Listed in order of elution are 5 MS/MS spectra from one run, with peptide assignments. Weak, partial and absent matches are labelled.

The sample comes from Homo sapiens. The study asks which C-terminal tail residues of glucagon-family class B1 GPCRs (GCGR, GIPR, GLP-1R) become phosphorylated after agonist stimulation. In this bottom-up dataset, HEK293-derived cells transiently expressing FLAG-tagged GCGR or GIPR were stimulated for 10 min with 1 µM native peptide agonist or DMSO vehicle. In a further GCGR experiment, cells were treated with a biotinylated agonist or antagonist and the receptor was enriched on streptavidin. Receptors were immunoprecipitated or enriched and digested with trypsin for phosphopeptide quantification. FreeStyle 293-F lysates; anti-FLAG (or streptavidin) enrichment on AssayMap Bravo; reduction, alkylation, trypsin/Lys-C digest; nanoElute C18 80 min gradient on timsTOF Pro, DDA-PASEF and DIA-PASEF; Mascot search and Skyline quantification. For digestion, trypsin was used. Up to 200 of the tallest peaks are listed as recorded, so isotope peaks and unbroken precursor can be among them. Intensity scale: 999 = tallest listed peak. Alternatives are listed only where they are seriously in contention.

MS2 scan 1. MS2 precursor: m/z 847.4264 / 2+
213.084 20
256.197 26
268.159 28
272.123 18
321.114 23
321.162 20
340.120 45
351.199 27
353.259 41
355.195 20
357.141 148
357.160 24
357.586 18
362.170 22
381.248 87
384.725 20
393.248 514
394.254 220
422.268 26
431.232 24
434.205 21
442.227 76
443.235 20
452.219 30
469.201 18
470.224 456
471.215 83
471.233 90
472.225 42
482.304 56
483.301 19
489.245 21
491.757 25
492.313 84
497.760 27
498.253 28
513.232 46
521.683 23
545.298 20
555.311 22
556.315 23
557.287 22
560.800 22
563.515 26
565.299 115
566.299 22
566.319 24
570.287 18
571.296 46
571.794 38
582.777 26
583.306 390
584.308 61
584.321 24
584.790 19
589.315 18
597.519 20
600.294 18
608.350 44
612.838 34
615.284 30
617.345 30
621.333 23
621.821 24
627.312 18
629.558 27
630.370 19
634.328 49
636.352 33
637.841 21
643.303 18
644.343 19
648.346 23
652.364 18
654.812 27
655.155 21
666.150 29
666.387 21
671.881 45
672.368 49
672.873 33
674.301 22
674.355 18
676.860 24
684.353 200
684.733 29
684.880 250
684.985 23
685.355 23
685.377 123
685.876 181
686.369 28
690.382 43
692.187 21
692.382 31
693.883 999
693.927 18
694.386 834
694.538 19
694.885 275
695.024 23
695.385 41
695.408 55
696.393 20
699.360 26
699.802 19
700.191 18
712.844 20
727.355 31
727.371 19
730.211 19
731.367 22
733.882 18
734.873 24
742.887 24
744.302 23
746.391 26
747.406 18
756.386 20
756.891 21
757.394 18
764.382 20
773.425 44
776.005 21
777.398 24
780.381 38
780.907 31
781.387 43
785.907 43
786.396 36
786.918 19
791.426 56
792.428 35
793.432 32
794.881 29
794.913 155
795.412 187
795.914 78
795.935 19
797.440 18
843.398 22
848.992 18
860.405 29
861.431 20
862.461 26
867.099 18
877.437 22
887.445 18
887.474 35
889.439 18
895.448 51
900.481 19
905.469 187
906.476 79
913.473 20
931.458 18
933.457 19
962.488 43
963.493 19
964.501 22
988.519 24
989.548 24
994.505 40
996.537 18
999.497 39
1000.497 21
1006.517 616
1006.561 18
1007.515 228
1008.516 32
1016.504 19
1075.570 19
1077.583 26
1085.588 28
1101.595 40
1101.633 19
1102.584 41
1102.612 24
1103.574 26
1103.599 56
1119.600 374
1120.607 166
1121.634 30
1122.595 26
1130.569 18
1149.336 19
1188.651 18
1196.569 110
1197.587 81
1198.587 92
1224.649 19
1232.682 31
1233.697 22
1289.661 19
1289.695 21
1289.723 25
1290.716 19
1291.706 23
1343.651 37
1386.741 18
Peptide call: SDPGLLTNTM[+57.0215]DVFVK
Confidence: tentative, 60%
Competing matches: SDPGLLTNTMD[+57.0215]VFVK - speculative, 15%; anything else - speculative, 25%
Peaks accounted for, taking the likeliest candidate:
393.248 y3
470.224 b5
583.306 b6
394.254 y3 isotope
684.353 b7
795.412 y6
794.913 y14-H2O++
357.141 b4
565.299 b6-H2O
381.248 internal PGLL
492.313 y4
442.227 a5
584.308 b6 isotope
781.387 b8-NH3
780.381 b8-H2O
452.219 b5-H2O
746.391 y13++
777.398 y6-H2O
362.170 internal DVF
555.311 a6
566.299 b6-H2O isotope
443.235 a5 isotope
272.123 a3

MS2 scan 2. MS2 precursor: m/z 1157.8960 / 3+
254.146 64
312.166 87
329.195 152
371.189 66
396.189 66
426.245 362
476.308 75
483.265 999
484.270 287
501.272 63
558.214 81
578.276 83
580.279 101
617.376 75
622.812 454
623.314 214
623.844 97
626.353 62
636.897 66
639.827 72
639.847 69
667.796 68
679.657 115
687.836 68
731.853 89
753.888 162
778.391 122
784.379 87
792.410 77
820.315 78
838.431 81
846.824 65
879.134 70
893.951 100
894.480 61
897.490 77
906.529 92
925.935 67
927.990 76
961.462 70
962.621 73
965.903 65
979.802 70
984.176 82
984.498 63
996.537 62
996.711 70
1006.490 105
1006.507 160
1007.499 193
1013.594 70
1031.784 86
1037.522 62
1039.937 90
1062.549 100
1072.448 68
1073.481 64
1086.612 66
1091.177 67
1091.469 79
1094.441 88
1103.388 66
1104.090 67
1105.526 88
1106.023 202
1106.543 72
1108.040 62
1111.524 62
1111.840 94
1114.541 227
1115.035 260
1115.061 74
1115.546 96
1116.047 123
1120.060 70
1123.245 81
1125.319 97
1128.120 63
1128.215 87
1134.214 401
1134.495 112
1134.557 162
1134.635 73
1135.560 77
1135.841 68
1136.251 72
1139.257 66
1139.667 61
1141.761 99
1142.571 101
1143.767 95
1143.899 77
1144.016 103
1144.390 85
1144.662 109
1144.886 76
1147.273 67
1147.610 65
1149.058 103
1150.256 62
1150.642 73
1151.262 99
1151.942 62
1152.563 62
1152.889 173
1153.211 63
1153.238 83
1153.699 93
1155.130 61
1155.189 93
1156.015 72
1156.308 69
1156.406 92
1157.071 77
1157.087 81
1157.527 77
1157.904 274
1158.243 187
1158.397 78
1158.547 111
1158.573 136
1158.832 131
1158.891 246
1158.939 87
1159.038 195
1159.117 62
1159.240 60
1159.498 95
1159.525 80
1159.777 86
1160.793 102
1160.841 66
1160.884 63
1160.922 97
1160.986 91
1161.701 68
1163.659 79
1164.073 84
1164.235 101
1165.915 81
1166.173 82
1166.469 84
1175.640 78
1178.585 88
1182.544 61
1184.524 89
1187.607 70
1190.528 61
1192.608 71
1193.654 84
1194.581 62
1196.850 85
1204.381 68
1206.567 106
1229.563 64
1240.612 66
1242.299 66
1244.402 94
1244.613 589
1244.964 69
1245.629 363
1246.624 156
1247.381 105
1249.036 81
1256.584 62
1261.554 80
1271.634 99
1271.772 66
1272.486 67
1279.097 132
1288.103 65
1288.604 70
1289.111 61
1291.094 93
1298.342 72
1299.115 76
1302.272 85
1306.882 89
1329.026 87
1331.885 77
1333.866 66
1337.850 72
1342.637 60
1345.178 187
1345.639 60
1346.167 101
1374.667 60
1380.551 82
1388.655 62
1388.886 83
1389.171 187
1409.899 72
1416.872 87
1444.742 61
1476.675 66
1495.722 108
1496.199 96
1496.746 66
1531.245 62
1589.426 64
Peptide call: ILH[+57.0215]TLLASGEDALDFTQESEPSYISDVGPPGR
Confidence: speculative, 20%
Competing matches: [+57.0215]-ILHTLLASGEDALDFTQESEPSYISDVGPPGR - speculative, 10%; anything else - fair, 70%
Peaks accounted for, taking the likeliest candidate:
483.265 y5
1244.613 y12
622.812 y12++
426.245 y4
484.270 y5 isotope
1115.035 b20++ isotope
1114.541 b20++
623.314 y12++ isotope
1106.023 b20-NH3++
753.888 b14++
1006.507 b18++
329.195 y3
1279.097 b23-H2O++
1116.047 b20++ 3rd isotope
1206.567 b22++
1115.546 b20++ 2nd isotope
906.529 b8
1105.526 b20-H2O++
312.166 y3-NH3
784.379 y8
897.490 y9
617.376 b5-H2O
639.827 b12++
1288.604 b23++ isotope
1288.103 b23++
1190.528 y22++
1289.111 b23++ 2nd isotope

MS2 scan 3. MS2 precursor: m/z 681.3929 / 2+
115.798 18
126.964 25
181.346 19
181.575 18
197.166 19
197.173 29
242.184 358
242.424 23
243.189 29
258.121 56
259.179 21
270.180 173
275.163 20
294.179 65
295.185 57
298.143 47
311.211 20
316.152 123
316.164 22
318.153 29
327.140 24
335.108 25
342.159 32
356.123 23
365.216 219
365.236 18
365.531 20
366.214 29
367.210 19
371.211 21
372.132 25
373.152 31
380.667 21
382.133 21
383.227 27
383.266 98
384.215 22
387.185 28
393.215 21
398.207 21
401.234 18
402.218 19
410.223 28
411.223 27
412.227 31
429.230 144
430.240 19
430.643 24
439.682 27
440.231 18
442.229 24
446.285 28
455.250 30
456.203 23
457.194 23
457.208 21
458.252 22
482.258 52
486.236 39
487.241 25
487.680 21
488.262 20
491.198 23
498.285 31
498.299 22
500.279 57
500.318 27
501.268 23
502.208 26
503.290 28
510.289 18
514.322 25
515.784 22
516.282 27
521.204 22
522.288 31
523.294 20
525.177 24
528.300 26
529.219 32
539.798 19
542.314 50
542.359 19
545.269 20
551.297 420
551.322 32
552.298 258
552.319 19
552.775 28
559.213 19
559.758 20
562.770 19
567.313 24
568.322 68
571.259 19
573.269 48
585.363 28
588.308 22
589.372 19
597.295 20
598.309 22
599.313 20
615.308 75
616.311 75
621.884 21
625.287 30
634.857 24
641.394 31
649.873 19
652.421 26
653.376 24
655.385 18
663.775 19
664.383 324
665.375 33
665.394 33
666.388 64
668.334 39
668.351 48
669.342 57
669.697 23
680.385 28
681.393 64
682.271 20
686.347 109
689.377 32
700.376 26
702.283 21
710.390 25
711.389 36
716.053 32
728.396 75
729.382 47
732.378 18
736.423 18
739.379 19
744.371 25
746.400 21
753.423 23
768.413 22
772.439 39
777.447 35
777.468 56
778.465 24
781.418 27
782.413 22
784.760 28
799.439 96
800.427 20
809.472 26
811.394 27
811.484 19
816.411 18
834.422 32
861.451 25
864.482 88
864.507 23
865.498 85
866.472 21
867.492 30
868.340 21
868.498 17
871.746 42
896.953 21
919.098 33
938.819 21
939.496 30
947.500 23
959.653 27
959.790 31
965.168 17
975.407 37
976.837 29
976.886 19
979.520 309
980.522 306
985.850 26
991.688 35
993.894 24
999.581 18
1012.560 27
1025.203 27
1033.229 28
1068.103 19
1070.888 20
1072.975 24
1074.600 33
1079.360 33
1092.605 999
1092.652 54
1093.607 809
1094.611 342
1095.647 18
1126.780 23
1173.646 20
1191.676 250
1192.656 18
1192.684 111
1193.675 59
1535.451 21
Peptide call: [+57.0215]-LVLDSIIWAFK
Confidence: good, 85%
Competing matches: anything else - speculative, 15%
Peaks accounted for:
1092.605 y9
1093.607 y9 isotope
551.297 y4
242.184 a2
1094.611 y9 2nd isotope
664.383 y5
979.520 y8
980.522 y8 isotope
552.298 y4 isotope
1191.676 y10
365.216 y3
270.180 b2
429.230 internal LDSI
316.152 internal LDS
1192.684 y10 isotope
383.266 b3
864.482 y7
294.179 y2
681.393 prec++
258.121 internal WA
777.468 y6
1074.600 y9-H2O
498.285 b4
243.189 a2 isotope
778.465 y6 isotope
567.313 b5-H2O
1173.646 y10-H2O
811.484 b7

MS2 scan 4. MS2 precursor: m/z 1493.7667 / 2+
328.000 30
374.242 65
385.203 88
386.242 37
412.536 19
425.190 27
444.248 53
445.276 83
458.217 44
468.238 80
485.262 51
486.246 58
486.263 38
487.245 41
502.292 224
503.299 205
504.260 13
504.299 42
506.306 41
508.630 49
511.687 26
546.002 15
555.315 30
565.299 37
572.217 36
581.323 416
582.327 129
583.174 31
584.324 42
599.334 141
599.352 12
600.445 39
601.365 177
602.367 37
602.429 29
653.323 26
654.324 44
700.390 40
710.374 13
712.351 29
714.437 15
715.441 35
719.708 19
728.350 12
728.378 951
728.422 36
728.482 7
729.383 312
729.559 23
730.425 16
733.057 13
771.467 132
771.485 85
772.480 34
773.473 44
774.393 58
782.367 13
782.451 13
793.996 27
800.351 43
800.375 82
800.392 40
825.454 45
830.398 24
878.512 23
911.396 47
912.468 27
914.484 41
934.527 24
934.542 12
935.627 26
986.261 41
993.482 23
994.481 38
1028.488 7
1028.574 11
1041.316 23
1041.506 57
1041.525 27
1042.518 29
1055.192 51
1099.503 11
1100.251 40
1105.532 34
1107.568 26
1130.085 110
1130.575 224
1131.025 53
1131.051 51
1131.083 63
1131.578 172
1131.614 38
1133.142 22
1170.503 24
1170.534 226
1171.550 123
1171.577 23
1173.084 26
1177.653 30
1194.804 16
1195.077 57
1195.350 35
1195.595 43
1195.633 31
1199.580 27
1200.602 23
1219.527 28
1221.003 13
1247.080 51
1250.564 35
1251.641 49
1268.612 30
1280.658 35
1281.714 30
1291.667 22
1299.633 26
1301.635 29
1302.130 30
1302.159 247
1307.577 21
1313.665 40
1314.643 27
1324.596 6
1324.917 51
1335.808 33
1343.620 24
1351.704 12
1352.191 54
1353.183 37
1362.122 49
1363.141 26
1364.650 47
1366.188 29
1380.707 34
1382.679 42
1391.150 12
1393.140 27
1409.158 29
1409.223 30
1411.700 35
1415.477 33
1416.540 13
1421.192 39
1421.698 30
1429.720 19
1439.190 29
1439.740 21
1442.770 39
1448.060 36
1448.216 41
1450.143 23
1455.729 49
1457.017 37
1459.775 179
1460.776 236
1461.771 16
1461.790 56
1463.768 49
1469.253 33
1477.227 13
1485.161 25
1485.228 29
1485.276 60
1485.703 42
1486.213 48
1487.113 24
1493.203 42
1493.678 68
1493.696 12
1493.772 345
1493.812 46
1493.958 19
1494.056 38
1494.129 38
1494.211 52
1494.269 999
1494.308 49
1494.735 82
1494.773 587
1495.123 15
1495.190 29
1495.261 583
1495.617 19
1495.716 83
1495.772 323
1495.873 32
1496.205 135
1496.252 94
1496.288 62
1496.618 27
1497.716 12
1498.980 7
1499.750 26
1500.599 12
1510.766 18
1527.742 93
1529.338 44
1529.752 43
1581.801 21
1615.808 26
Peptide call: [+57.0215]-LDVTIEPSEEPLFPADELYGIVGANLK
Confidence: fair, 75%
Competing matches: anything else - speculative, 25%
Peaks accounted for:
728.378 b6
581.323 b5-H2O
1493.772 prec++
729.383 b6 isotope
1460.776 y14 isotope
1170.534 b10
502.292 y5
1459.775 y14
601.365 y6
599.334 b5
771.467 y8
582.327 b5-H2O isotope
1130.085 y21++
1527.742 b13
385.203 b3
445.276 y4
468.238 b4-H2O
374.242 y3
1485.276 prec-NH3++
486.246 b4
1041.506 b9
1461.790 y14 2nd isotope
485.262 y5-NH3
1442.770 y14-NH3
602.367 y6 isotope
1380.707 b12
1042.518 b9 isotope
912.468 b8
1499.750 a13
934.527 y9
1291.667 y12
1461.771 y14 2nd isotope
714.437 y7
710.374 b6-H2O

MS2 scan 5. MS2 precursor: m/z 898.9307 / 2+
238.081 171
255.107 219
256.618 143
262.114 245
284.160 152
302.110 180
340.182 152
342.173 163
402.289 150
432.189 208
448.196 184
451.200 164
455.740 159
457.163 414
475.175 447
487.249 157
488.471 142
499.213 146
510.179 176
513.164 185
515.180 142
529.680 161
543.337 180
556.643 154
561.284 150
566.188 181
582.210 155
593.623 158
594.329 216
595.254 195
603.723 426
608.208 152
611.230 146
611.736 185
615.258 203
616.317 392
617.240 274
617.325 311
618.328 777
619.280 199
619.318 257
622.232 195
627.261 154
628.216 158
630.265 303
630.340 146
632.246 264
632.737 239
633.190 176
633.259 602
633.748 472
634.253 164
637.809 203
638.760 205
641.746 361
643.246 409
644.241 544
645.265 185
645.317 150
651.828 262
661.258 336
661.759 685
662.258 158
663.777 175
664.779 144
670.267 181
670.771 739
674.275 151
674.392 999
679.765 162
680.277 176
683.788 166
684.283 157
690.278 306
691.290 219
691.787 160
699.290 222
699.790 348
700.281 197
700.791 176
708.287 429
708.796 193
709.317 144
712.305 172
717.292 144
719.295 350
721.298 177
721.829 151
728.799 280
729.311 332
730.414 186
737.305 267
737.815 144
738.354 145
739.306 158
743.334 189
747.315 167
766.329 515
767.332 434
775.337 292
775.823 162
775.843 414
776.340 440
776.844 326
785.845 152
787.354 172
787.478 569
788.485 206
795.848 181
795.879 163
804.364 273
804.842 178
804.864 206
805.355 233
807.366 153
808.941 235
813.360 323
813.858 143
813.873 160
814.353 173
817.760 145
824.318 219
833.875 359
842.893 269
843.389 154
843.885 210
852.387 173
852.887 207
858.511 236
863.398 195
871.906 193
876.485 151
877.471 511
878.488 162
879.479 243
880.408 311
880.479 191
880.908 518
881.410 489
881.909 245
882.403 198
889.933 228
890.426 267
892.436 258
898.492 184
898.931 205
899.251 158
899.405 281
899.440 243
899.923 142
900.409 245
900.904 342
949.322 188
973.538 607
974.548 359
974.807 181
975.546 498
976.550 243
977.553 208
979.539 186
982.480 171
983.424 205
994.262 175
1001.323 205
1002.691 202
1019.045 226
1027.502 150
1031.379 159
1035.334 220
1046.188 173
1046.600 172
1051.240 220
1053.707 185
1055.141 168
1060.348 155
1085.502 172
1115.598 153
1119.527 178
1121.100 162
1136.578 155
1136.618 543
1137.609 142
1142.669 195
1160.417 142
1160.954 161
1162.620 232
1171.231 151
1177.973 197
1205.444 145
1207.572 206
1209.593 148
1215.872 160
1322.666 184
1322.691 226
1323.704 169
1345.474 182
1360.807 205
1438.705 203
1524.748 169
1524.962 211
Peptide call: [+57.0215]-GSASDWYDALC[+57.0215]ILLR
Confidence: speculative, 35%
Competing matches: anything else - fair, 65%
Peaks accounted for:
674.392 y5
973.538 y8
633.259 a6
787.478 y6
1136.618 y9
475.175 b5
457.163 b5-H2O
643.246 b6-H2O
974.548 y8 isotope
661.258 b6
899.440 prec++ isotope
858.511 y7
889.933 prec-H2O++
1322.691 y10
255.107 b3-H2O
824.318 b7
788.485 y6 isotope
898.931 prec++
1323.704 y10 isotope
1524.748 y12
662.258 b6 isotope